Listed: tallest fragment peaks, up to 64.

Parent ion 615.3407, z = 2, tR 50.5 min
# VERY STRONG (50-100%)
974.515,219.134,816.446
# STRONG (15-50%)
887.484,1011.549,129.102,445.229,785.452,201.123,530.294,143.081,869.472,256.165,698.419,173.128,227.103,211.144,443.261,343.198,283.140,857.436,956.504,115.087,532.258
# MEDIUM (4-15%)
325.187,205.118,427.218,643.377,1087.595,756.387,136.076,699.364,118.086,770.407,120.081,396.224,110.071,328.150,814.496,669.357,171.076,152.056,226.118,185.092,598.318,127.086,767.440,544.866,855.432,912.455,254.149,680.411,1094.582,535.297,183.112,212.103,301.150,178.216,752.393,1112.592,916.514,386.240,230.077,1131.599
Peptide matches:
#1 AALSAGKVSPETV	very strong, 99%
PTMs: none
Chemical formula: C53H92N14O19
Precursor mass error: +0.4 ppm
Matched intensity: 63%
Cleavages seen: 8 of 12
Protein's organism: Homo sapiens
Ions assigned: 115.087 is a2, 118.086 is y1, 143.081 is b2, 185.092 is internal SP, 201.123 is y2-H2O, 219.134 is y2, 227.103 is internal PE, 256.165 is b3, 325.187 is b4-H2O, 328.150 is internal PET, 343.198 is b4, 396.224 is b5-H2O, 427.218 is y4-H2O, 445.229 is y4, 532.258 is y5, 535.297 is y11-H2O++, 680.411 is b8-H2O, 698.419 is b8, 767.440 is b9-H2O, 785.452 is b9, 816.446 is y8, 869.472 is y9-H2O, 887.484 is y9, 956.504 is y10-H2O, 974.515 is y10, 1011.549 is b11, 1087.595 is y11, 1094.582 is b12-H2O, 1112.592 is b12

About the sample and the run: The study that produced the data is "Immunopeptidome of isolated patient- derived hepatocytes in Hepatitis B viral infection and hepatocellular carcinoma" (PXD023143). The sample analysed here came from Homo sapiens. Sample conditions: extract: HLA-I bound peptides (immunoprecipitation). The peptides were measured without protease digestion. Peptides were fragmented with HCD and the spectra were recorded on Orbitrap Fusion Lumos.